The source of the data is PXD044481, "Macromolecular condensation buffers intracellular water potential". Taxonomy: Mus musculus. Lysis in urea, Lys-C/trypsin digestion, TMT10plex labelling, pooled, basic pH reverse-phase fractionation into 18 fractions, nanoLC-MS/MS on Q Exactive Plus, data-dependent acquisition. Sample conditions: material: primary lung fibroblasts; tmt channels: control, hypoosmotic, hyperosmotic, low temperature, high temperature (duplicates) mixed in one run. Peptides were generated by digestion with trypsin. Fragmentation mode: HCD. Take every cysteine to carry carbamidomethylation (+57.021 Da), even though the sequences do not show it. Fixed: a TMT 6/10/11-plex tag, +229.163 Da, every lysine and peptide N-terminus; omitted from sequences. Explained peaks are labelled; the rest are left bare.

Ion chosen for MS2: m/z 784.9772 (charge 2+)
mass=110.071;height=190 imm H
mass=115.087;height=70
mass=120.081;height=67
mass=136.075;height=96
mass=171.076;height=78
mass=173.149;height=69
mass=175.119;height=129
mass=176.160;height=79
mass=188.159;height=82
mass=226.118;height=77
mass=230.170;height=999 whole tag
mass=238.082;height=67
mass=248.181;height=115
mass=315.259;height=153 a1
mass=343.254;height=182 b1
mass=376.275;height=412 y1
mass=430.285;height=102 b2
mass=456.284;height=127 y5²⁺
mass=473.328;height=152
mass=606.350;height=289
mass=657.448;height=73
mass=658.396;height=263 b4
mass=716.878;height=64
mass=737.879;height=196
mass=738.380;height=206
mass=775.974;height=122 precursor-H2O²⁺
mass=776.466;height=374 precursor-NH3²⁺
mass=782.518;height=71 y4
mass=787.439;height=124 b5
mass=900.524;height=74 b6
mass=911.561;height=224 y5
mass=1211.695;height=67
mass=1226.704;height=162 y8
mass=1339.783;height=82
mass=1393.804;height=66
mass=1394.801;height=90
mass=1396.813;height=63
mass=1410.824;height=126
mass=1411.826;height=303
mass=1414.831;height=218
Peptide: LSLDELHRK
Match probability: 0.99
Chemical formula: C64[13C]8H123N17[15N]2O19 | Mass error: -3.4 ppm | Cleavages seen: 6 of 8 | Protein match: Sodium/potassium-transporting ATPase subunit alpha-1 (Atp1a1, Q8VDN2) | Observed mass: 1567.940 Da